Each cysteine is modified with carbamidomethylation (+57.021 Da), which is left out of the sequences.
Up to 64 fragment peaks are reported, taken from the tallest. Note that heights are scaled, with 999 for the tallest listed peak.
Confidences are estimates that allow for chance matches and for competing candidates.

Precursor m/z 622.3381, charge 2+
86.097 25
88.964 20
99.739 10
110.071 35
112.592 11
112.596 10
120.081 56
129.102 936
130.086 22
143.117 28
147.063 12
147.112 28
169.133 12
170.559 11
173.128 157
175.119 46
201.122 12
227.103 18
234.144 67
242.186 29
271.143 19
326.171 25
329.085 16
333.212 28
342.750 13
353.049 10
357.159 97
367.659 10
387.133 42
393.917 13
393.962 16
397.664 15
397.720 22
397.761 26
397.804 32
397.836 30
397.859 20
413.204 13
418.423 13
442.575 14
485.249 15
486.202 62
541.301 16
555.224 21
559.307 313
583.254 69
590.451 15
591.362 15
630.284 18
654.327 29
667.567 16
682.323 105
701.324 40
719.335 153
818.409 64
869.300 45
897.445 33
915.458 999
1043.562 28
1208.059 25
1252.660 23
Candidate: SLKPVCPEVSK (almost certain)
Modified residues: only the fixed ones | Elemental formula: C54H94N14O17S | Calculated mass: 1242.6642 Da | Mass error: -2.1 ppm | Explained intensity: 82% | Cleavages seen: 8 of 10
Fragment annotation:
915.458 → y8
129.102 → y1-H2O
559.307 → y5
173.128 → a2
719.335 → y6
682.323 → int(PVCPEV)
357.159 → int(PVC)
583.254 → int(PVCPE)
234.144 → y2
818.409 → y7
486.202 → int(VCPE)
387.133 → int(CPE)
701.324 → y6-H2O
897.445 → y8-H2O
242.186 → int(LK)
147.112 → y1
1043.562 → y9
333.212 → y3
86.097 → L/I immonium
326.171 → int(PEV)
130.086 → y1-NH3
227.103 → int(PE)
541.301 → y5-H2O
485.249 → int(KPVC)
413.204 → int(PEVS)
201.122 → b2

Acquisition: This sample is of Schistosoma mansoni origin. The sample: material: esophageal fragment of adult worm; time: adult, 45 days after mouse infection. Proteins were proteolysed with trypsin. Analysis was carried out on Q Exactive HF.